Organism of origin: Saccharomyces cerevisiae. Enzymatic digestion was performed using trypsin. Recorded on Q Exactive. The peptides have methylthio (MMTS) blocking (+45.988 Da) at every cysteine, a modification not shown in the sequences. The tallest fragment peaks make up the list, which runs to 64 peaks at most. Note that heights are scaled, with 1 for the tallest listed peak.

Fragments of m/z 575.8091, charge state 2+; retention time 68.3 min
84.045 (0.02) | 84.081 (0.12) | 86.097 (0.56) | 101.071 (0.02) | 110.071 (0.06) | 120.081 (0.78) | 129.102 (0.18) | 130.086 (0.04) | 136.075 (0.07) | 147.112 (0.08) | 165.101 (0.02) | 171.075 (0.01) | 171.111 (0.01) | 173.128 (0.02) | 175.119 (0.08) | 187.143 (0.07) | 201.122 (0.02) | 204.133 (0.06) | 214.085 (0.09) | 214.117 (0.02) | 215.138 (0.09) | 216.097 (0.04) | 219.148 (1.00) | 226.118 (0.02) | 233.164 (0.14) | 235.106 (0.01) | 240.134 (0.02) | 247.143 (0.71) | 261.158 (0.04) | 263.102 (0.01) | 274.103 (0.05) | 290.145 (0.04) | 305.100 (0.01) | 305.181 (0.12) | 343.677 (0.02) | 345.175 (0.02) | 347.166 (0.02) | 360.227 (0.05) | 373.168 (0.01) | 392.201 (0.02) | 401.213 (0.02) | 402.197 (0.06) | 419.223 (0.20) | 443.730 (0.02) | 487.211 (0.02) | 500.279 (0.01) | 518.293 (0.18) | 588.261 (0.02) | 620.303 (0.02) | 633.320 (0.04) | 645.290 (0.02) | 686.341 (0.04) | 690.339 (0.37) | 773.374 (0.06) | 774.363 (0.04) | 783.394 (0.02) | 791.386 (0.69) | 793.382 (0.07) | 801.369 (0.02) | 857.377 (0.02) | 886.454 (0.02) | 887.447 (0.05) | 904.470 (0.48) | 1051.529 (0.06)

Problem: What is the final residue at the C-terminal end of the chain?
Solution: K, that is, lysine.

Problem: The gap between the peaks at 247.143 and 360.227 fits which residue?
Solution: The gap is 113.084, which matches leucine or isoleucine (L/I), residue mass 113.084.

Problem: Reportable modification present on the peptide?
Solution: None to report.

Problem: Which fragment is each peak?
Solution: 147.112 -> y1; 204.133 -> y2; 305.181 -> y3; 419.223 -> y4; 690.339 -> y7; 791.386 -> y8; 904.470 -> y9; 1051.529 -> y10; 247.143 -> b2; 360.227 -> b3; 518.293 -> b5; 633.320 -> b6; 129.102 -> y1-H2O; 130.086 -> y1-NH3; 401.213 -> y4-H2O; 402.197 -> y4-NH3; 773.374 -> y8-H2O; 774.363 -> y8-NH3; 886.454 -> y9-H2O; 887.447 -> y9-NH3; 443.730 -> y9-H2O^2; 219.148 -> a2; 187.143 -> internal IT-CO; 214.117 -> internal VN; 215.138 -> internal IT; 216.097 -> internal NT; 233.164 -> internal FI-CO; 261.158 -> internal FI; 274.103 -> internal TGD; 373.168 -> internal TGDV; 84.081 -> Imm-K-NH3; 86.097 -> Imm-L/I; 120.081 -> Imm-F

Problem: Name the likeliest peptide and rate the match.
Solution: VFITGDVNTGK
Probability correct: 99%
Runners-up: nothing close

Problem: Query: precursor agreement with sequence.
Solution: The theoretical value, m/z 575.8088, yields a relative error of +0.6 ppm.

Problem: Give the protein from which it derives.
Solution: Mitofusin FZO1 (FZO1, P38297), residues 190 to 200.